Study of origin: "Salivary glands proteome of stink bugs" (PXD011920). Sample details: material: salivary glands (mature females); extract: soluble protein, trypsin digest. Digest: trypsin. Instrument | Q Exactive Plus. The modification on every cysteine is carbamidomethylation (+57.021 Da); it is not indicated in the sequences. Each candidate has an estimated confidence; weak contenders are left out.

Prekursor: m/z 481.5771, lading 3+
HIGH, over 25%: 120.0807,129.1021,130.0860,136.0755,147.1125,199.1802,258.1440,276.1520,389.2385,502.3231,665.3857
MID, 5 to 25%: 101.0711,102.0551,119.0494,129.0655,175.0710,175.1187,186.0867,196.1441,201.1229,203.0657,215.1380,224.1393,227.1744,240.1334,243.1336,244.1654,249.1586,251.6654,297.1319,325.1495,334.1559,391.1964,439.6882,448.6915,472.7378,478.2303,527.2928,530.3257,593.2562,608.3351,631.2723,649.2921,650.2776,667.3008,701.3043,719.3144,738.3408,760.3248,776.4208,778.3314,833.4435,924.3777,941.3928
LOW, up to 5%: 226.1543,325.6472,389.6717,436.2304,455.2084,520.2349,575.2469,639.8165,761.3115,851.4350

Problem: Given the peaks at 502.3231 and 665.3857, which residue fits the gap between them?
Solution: That is a gap of 163.0626, so it matches tyrosine (Y) (residue mass 163.0633).

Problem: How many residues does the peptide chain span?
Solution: Residues: 12.

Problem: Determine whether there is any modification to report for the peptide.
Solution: No modification to report.

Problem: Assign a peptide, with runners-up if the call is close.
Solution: FKDSDGQYLLEK (confidence 99%)

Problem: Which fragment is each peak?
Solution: 147.1125 = y1, 276.1520 = y2, 389.2385 = y3, 502.3231 = y4, 251.6654 = y4^2, 665.3857 = y5, 391.1964 = b3, 478.2303 = b4, 593.2562 = b5, 297.1319 = b5^2, 650.2776 = b6, 778.3314 = b7, 389.6717 = b7^2, 941.3928 = b8, 129.1021 = y1-18, 130.0860 = y1-17, 258.1440 = y2-18, 776.4208 = y6-17, 833.4435 = y7-17, 639.8165 = y11-17^2, 575.2469 = b5-18, 760.3248 = b7-18, 761.3115 = b7-17, 924.3777 = b8-17, 175.0710 = internal DS-28, 186.0867 = internal GQ, 199.1802 = internal LL-28, 203.0657 = internal DS, 215.1380 = internal LE-28, 227.1744 = internal LL, 243.1336 = internal LE, 101.0711 = Q immonium, 102.0551 = E immonium, 120.0807 = F immonium, 136.0755 = Y immonium

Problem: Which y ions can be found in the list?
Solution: y1, y2, y3, y4 and y5.

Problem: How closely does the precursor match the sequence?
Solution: Taking 481.5769 as the calculated m/z, the error equals +0.4 ppm.

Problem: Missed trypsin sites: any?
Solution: Number missed: 1, directly after K2.